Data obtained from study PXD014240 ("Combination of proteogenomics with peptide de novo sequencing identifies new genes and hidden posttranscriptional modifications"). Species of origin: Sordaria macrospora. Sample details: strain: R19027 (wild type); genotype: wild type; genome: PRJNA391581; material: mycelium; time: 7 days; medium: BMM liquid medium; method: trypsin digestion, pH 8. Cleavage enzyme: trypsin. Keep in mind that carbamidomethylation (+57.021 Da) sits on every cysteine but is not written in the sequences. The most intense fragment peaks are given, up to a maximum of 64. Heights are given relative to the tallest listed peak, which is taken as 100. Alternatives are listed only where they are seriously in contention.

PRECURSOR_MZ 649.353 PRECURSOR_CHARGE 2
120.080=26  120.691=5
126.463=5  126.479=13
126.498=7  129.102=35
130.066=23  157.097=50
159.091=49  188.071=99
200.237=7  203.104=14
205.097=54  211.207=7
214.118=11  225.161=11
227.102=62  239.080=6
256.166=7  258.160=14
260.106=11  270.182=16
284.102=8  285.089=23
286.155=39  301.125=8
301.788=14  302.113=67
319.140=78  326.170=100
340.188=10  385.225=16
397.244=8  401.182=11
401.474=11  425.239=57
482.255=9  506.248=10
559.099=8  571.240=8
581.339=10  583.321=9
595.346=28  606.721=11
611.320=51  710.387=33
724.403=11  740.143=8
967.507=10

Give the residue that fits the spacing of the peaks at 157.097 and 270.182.
The interval measures 113.085 and matches leucine or isoleucine (L/I), residue mass 113.084.

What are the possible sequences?
GVLPEVVWVNW
Confidence in the match: 99%

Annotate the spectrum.
129.102 [a2], 157.097 [b2], 159.091 [imm(W)], 205.097 [y1], 270.182 [b3], 302.113 [y2-NH3], 319.140 [y2], 326.170 [int PEV], 340.188 [int LPE], 385.225 [int VVW], 401.182 [y3-NH3], 425.239 [int PEVV], 595.346 [b6], 611.320 [int PEVVW], 710.387 [int PEVVWV]

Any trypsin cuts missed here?
The peptide contains none.

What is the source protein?
Spermine/spermidine synthase family protein (SMACR_03851, A0A8S8ZEQ9), residues 603 to 613.

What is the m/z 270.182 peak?
That's b3 at m/z 270.182, in other words the first 3 residues (GVL), charge 1+.